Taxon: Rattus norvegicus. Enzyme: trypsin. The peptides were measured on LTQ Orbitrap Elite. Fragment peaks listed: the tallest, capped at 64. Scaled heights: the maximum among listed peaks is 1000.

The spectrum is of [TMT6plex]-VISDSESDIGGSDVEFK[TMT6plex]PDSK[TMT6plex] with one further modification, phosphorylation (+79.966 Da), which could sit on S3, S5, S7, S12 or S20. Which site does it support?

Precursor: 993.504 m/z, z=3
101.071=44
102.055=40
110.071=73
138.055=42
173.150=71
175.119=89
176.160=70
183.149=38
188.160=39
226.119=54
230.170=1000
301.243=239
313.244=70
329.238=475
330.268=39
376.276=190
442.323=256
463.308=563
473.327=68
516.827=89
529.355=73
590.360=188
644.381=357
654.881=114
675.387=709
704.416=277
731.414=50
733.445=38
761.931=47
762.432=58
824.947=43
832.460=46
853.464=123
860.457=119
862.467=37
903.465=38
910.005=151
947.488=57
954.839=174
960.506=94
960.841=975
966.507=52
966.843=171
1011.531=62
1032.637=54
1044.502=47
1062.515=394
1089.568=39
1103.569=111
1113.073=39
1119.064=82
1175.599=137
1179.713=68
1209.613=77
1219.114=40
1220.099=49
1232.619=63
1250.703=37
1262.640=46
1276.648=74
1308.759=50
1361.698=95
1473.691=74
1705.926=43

b8+ at 1062.515, b9+ at 1175.599 and b10+ at 1232.619 can be matched with the modification on S12, but not with it on S7. A modification at S12 accounts for b6+ at 860.457, b8+ at 1062.515 and b9+ at 1175.599, whereas one at S5 does not. Judged by y2+ at 463.308, y4+ at 675.387 and y8++ at 704.416, the fit is to S12 and not to S20. The modification is located at S12, i.e. [TMT6plex]-VISDSESDIGGS[Phospho]DVEFK[TMT6plex]PDSK[TMT6plex].

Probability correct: 99%
Matched peaks:
102.055: immonium E
230.170: cleaved tag
301.243: a1+
329.238: b1+
376.276: y1+
442.323: b2+
463.308: y2+
516.827: y5++
529.355: b3+
590.360: y6++
644.381: b4+
654.881: y7++
675.387: y4+
704.416: y8++
731.414: b5+
733.445: internal-VEFK[TMT6plex]
761.931: y9++
762.432: y9++ isotope
824.947: y11-H3PO4++
832.460: a6+
853.464: y12-H3PO4++
860.457: b6+
910.005: y13-H3PO4++
947.488: b7+
960.841: precursor-H3PO4+++
1032.637: y5+
1044.502: b8-H2O+
1062.515: b8+
1103.569: b17-H3PO4++
1119.064: y17-H3PO4++
1175.599: b9+
1179.713: y6+
1209.613: b19-H3PO4++
1220.099: y19-H3PO4++
1232.619: b10+
1276.648: y20-H3PO4++
1308.759: y7+
1473.691: b13-H3PO4+
1705.926: y12-H3PO4+